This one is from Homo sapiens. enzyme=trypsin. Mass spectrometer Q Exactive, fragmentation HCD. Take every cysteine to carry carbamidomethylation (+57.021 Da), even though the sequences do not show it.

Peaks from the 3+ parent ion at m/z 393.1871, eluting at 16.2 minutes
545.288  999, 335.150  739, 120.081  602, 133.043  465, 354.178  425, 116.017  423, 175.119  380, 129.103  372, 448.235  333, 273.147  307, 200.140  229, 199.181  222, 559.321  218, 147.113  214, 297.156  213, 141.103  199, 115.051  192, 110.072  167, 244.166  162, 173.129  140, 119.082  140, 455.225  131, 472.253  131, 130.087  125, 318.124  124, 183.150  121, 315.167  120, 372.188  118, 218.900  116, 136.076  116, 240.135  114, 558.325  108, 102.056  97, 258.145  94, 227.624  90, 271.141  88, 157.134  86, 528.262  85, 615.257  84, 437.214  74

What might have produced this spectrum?
1) EK(gg)TCPLCR, 0.99

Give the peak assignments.
- y_1, 175.119
- y_2, 335.150
- y_3, 448.235
- y_4, 545.288
- y_4 2+, 273.147
- b_2, 372.188
- y_2-NH3, 318.124
- y_4-NH3, 528.262
- b_2-H2O, 354.178
- b_3-H2O, 455.225
- b_4-H2O, 615.257
- a_1, 102.056
- C(cam) immonium, 133.043

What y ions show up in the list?
y1, y2, y3 and y4.

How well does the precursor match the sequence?
The expected m/z is 393.1866, making the error +1.3 ppm.

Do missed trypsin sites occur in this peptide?
No, none.

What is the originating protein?
E3 ubiquitin-protein ligase RNFT1 (RNFT1, Q5M7Z0), residues 406 to 413.